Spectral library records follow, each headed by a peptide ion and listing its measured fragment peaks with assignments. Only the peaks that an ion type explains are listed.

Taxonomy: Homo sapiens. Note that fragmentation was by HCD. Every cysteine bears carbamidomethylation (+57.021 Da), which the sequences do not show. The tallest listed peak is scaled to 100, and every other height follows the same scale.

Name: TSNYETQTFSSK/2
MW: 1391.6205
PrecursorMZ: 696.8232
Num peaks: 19
120.081 4 immonium F
129.103 6 y1-H2O
136.077 8 immonium Y
147.114 7 y1
161.093 28 a2
189.088 19 b2
234.146 9 y2
250.120 31 internal NY-CO
278.117 8 internal NY
285.121 10 b3-H2O
303.133 15 b3
321.178 48 y3
468.248 14 y4
569.298 34 y5
798.403 89 y7
909.433 16 y8-H2O
927.448 100 y8
1090.516 48 y9
1204.559 17 y10
Match confidence: 99%